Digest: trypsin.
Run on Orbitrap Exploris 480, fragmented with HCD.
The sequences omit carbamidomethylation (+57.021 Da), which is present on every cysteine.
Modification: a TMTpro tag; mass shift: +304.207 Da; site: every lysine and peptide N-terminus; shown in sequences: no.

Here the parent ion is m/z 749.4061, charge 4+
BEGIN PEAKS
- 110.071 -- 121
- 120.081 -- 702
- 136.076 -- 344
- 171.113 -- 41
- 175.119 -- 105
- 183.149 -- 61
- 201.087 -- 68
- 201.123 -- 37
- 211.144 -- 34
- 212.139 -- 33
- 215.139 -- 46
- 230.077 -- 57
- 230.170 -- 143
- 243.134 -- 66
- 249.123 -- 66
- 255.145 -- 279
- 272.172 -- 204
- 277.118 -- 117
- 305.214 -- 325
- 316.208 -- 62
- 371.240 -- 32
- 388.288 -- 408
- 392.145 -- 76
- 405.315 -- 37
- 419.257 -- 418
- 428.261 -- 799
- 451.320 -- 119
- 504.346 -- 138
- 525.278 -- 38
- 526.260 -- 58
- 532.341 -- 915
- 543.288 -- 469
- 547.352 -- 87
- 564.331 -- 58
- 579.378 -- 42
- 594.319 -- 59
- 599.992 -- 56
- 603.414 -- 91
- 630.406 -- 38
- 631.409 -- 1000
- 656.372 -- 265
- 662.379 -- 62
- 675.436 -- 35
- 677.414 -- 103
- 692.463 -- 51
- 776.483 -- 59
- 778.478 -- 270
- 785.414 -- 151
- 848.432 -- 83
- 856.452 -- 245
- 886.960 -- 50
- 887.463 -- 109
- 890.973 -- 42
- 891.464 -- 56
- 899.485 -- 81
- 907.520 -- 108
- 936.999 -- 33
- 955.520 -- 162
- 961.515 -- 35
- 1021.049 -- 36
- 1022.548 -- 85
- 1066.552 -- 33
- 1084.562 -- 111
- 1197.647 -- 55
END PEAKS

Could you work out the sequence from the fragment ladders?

The precursor sits at m/z 749.4061 with charge 4+, so the neutral mass is 2993.595 Da.

y fragments, read from the C-terminus, starting with one water and one proton (19.018):
y1 175.119: +156.101 = R
y2 272.172: +97.053 = P
y3 371.240: +99.068 = V
y4 428.261: +57.021 = G
y5 543.288: +115.027 = possibly D
y6 656.372: +113.084 = L/I
y7 785.414: +129.042 = E
y8 856.452: +71.038 = A
y9 955.520: +99.068 = V
y10 1084.562: +129.042 = E
y11 1197.647: +113.085 = L/I
Intact peptide (MH+) less the final y ion: 1796.96 = an unresolved gap

b ladder from the N-terminus, baseline proton = 1.007:
b1 419.257: +418.250 = N with the terminal +304.21
b2 532.341: +113.084 = L/I
b3 631.409: +99.068 = V
b4 778.478: +147.069 = F
b5 907.520: +129.042 = E
b6 1022.548: +115.028 = D

b 1022.548 plus y 1197.647 differs from the neutral mass plus two protons by 775.41 = an unresolved gap

Result: NLVFED(775.41 Da)LEVAEL(115.027 Da)GVPR, incomplete where a mass is shown. Any L could be I.

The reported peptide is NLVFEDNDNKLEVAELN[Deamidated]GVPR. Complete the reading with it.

775.41: NDNK[TMTpro], 775.415 by calculation
115.027: N[Deamidated], 115.027 by calculation
Whole peptide: calculated 2993.596 Da, measured 2993.595.

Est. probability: 99%
Annotation:
m/z 631.409: b_3
m/z 532.341: b_2
m/z 428.261: y_4
m/z 120.081: Imm-F
m/z 543.288: y_5
m/z 419.257: b_1
m/z 305.214: tag ion
m/z 255.145: y_2-NH3
m/z 778.478: b_4
m/z 656.372: y_6
m/z 856.452: y_8
m/z 272.172: y_2
m/z 955.520: y_9
m/z 785.414: y_7
m/z 504.346: a_2
m/z 277.118: int. FE
m/z 1084.562: y_10
m/z 907.520: b_5
m/z 175.119: y_1
m/z 603.414: a_3
m/z 547.352: int. NK
m/z 1022.548: b_6
m/z 899.485: b_10(2+)
m/z 392.145: int. FED
m/z 201.087: int. AE
m/z 249.123: int. FE-CO
m/z 243.134: int. LE
m/z 662.379: int. DNK
m/z 526.260: y_5-NH3
m/z 230.077: int. DN
m/z 1197.647: y_11
m/z 215.139: int. LE-CO
m/z 890.973: b_10-NH3(2+)
m/z 171.113: int. VA
m/z 675.436: int. KLE
m/z 1066.552: y_10-H2O
m/z 371.240: y_3